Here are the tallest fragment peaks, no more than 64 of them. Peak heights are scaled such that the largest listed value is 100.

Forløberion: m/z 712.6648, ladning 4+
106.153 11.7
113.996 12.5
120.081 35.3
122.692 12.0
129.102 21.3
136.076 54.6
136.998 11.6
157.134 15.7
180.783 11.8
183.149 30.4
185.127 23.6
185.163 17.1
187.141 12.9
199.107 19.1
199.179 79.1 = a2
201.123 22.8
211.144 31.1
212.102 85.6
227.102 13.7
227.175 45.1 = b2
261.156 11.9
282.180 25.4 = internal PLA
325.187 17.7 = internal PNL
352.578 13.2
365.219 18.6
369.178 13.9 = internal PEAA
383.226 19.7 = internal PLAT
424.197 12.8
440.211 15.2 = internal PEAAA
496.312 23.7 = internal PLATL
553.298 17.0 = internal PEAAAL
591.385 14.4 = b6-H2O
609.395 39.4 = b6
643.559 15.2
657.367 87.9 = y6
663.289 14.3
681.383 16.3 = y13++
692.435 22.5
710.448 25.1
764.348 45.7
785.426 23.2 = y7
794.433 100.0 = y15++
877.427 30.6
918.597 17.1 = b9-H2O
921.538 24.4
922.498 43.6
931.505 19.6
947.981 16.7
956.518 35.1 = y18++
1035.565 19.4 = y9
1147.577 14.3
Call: LLPLATLLTPNLPEAAALLHQPVATNR
ID confidence: highly likely
Modified residues: none | Chemical formula: C130H219N35O36 | Theoretical neutral mass: 2846.6382 Da | Mass error: -2.8 ppm | Matched intensity: 44% | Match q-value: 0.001 | Precursor neutral mass: 2846.630 Da | Order not shown by the fragments: P3-T6, L7-T9, P10-L12, P13-E14, A15-L18, L19-H20, P22-R27

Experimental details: Enzyme: trypsin. Mass spectrometer: Orbitrap Exploris 480. Fragmentation method: HCD.